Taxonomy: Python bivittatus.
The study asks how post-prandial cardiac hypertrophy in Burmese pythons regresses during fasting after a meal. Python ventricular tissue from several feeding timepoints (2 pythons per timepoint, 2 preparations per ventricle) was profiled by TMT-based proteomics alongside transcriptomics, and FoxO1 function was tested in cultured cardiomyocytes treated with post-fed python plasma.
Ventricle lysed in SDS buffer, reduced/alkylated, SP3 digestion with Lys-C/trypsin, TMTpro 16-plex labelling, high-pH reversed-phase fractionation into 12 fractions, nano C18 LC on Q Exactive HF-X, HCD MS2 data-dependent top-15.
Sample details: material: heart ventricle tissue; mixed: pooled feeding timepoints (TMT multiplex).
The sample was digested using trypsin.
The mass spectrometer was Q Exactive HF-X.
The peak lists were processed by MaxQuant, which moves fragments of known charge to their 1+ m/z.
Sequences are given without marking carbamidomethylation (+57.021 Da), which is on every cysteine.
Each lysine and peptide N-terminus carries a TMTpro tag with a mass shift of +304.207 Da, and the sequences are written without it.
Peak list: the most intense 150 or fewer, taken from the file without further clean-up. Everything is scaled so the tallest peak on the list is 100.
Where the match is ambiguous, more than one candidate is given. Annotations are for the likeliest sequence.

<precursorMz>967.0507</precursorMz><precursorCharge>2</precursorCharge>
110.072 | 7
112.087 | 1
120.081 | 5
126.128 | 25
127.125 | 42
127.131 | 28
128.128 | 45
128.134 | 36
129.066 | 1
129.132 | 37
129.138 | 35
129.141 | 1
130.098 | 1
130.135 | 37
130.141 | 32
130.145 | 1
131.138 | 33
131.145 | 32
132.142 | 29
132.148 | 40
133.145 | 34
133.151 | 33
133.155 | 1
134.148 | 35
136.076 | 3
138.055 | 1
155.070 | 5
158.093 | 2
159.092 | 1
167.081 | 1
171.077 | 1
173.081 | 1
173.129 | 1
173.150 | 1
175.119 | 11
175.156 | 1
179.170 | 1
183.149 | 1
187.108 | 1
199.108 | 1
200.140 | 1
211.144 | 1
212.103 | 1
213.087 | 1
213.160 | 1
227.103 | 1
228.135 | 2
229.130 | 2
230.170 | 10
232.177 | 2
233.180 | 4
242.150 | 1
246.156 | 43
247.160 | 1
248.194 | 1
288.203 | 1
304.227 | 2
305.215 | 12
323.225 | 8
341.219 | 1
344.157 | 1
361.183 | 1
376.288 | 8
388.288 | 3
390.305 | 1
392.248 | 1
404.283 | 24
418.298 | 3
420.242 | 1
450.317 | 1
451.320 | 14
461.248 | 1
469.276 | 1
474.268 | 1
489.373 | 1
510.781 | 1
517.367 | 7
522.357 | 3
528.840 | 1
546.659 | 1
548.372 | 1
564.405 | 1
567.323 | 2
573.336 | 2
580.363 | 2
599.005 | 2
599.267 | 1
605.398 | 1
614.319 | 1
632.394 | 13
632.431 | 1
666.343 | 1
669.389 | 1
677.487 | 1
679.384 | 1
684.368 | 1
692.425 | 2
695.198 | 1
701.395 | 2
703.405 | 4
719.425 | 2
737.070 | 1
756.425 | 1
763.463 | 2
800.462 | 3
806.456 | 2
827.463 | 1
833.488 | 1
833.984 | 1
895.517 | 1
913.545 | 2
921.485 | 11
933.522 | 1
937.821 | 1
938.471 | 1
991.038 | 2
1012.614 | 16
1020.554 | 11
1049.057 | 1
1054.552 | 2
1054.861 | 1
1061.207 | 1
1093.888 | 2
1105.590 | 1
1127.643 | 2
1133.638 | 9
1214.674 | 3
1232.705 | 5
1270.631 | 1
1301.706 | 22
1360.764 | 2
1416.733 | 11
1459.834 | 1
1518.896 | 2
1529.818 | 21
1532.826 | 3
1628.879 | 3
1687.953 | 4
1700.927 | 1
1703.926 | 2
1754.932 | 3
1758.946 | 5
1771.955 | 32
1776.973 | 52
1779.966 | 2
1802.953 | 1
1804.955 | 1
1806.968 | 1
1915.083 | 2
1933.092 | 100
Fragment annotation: 112.09: imm R-NH3, 126.13: reporter ion, 127.13: reporter ion, 127.13: reporter ion, 128.13: reporter ion, 128.13: reporter ion, 129.13: reporter ion, 129.14: reporter ion, 129.14: reporter ion, 130.14: reporter ion, 130.14: reporter ion, 130.15: reporter ion, 131.14: reporter ion, 131.15: reporter ion, 132.14: reporter ion, 132.15: reporter ion, 133.15: reporter ion, 133.15: reporter ion, 133.16: reporter ion, 134.15: reporter ion, 158.09: y1-NH3, 175.12: y1, 200.14: internal-VQ-CO, 213.16: internal-VI, 228.14: internal-VQ, 229.13: y2-NH3, 246.16: y2, 247.16: y2+i, 305.22: intact tag, 341.22: internal-IVQ, 344.16: y3-NH3, 361.18: y3, 376.29: a1, 404.28: b1, 474.27: y4, 489.37: a2, 517.37: b2, 573.34: y5, 632.39: b3, 684.37: y6-NH3, 701.40: y6, 719.43: b4, 800.46: y7, 806.46: b5, 913.55: y8, 921.49: b6, 1012.61: y9, 1020.55: b7, 1127.64: y10, 1133.64: b8, 1214.67: y11, 1232.71: b9, 1301.71: y12, 1360.76: b10, 1416.73: y13, 1459.83: b11, 1529.82: y14, 1687.95: b13, 1933.09: parent
Candidates:
  VIDSSDVIVQVLDAR (confidence 99%)
Molecular formula: C78[13C]7H146N20[15N]2O28
Calculated mass: 1932.0852 Da
Precursor error: +0.8 ppm
Share of listed intensity explained: 79%
Backbone bonds with an ion: 14 of 14
Protein's organism: Python bivittatus
Precursor neutral mass: 1932.087 Da
Order not fixed by the main ion series: none